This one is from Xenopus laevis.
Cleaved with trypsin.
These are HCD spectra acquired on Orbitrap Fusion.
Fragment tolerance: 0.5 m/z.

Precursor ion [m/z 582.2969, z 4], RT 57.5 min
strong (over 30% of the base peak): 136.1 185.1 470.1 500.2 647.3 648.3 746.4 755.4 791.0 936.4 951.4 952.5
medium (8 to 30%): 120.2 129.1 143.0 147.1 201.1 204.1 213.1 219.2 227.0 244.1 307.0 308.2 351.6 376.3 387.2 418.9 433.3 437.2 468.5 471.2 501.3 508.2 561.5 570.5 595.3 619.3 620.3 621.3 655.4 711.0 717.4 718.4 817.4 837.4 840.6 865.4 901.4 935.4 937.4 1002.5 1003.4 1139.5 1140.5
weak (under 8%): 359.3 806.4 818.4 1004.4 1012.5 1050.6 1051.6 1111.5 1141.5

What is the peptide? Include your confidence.
RTELFVAAEGIHTGQFVYCGK (prob. 99%)

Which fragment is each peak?
  120.2 F immonium
  129.1 a1 or y1-H2O
  136.1 Y immonium
  147.1 y1
  204.1 y2
  307.0 y3
  359.3 a3
  387.2 b3
  470.1 y4
  471.2 y4 13C
  500.2 b4
  501.3 b4 13C
  570.5 y10++
  619.3 a5
  647.3 b5
  648.3 b5 13C
  655.4 y12++
  746.4 b6
  755.4 y14++
  791.0 y15++
  817.4 b7
  818.4 b7 13C
  840.6 y16++
  901.4 y8
  1002.5 y9
  1139.5 y10

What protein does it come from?
Large ribosomal subunit protein uL2 (rpl8, P41116), residues 72 to 92 (shared; other genes: 1).

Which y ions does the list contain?
y1, y2, y3, y4, y8, y9, y10, y12, y14, y15 and y16.

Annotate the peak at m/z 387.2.
The peak at m/z 387.2 is b3: the first 3 residues (RTE), charge 1+.

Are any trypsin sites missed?
1, after R1.